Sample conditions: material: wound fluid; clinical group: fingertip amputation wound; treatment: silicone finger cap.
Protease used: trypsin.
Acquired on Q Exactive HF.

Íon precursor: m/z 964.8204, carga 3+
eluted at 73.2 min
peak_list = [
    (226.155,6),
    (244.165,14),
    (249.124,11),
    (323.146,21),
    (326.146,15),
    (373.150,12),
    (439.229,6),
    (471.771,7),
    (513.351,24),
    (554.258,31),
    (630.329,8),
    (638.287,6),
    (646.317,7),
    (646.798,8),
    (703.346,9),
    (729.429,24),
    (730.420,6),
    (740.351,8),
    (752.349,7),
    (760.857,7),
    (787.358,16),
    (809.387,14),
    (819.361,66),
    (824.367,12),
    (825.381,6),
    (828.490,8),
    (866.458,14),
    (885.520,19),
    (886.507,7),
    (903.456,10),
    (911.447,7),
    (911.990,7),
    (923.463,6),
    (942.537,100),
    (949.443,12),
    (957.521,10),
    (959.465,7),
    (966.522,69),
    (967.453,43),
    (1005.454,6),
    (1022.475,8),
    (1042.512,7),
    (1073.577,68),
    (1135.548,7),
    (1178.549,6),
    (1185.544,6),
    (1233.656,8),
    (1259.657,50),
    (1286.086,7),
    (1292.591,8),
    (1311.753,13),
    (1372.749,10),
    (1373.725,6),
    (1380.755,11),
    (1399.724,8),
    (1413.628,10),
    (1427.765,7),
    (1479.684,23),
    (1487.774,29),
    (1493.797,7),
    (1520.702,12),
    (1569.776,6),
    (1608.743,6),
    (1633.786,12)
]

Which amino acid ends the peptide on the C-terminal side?
Arginine, R.

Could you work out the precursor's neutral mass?
2891.439 Da, from (m/z − 1.00728) × 3.

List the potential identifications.
KLM(+15.99)EQYGTPNNIDIWMGGVSEPLKR (firm, 99%)

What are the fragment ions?
513.351	y4+
729.429	y6+
828.490	y7+
885.520	y8+
942.537	y9+
471.771	y9++
1073.577	y10+
1259.657	y11+
630.329	y11++
1372.749	y12+
1487.774	y13+
646.317	b5+
809.387	b6+
967.453	b8+
1178.549	b10+
1292.591	b11+
646.798	b11++
703.346	b12++
1520.702	b13+
760.857	b13++
1633.786	b14+
903.456	b8-CH4SO+
949.443	b8-H2O+
638.287	b11-NH3++
752.349	b13-NH3++
326.146	internal-PNN
439.229	internal-PNNI
554.258	internal-PNNID

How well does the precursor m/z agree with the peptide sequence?
The calculated value is m/z 964.8176, and the resulting error is +2.9 ppm.

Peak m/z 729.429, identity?
The peak at m/z 729.429 belongs to y6+, i.e. the last 6 residues (SEPLKR), charge 1+.